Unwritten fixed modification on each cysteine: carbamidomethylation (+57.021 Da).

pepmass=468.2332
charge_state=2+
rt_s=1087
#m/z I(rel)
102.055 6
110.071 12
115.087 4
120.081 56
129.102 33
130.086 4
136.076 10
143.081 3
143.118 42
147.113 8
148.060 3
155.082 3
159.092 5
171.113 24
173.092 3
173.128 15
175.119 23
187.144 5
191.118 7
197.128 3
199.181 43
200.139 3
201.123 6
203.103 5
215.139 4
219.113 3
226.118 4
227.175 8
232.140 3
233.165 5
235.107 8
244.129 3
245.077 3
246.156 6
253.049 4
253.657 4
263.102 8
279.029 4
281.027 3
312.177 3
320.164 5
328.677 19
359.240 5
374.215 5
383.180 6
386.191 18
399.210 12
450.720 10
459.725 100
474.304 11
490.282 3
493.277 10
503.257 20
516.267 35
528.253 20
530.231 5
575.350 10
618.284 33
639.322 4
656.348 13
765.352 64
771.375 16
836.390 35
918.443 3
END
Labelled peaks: {"102.055": "immonium E", "120.081": "immonium F", "143.118": "a2+", "171.113": "b2+", "175.119": "y1+", "191.118": "internal AF-CO", "219.113": "internal AF", "235.107": "internal FD-CO", "245.077": "internal DE", "246.156": "y2+", "263.102": "internal FD", "374.215": "y3+", "383.180": "y6++", "503.257": "y4+", "618.284": "y5+", "765.352": "y6+", "836.390": "y7+"}
Possible identities:
1. VAFDEQAR (prob. 99%)
Mods: none
Precursor mass error: +1.1 ppm
Explained intensity: 41%

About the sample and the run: The protein sample was treated with trypsin for digestion. The measurements used Orbitrap Exploris 480 as the mass spectrometer and HCD for fragmentation.